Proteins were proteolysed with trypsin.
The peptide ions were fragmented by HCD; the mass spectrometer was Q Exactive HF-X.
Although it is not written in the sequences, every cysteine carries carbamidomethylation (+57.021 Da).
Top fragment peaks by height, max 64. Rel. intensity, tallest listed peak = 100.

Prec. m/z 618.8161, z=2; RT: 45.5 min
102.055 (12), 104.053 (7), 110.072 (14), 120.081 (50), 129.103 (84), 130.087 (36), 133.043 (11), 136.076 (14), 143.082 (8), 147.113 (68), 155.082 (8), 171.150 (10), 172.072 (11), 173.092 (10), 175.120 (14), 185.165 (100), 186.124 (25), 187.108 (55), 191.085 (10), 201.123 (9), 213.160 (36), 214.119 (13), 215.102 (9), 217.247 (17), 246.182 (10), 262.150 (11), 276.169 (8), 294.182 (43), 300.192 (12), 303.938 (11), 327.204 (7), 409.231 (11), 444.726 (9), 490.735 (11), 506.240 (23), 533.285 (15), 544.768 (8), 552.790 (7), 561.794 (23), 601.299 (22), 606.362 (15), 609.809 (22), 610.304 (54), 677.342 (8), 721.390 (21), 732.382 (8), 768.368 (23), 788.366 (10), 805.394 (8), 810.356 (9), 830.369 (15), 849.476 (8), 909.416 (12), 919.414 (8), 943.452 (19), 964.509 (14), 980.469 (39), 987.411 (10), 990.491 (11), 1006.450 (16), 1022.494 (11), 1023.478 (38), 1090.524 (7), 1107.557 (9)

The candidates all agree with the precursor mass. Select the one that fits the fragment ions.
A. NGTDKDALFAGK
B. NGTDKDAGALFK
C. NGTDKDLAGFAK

B - NGTDKDAGALFK.

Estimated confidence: 99%
Marked peaks:
120.08 → imm. F
129.10 → y1-H2O
130.09 → y1-NH3
147.11 → y1
172.07 → b2
276.17 → y2-H2O
294.18 → y2
533.29 → y10 2+
552.79 → y11-H2O 2+
561.79 → y11 2+
606.36 → y6
609.81 → parent-H2O 2+
610.30 → parent-NH3 2+
721.39 → y7
830.37 → b9
849.48 → y8
943.45 → b10
964.51 → y9
1090.52 → b11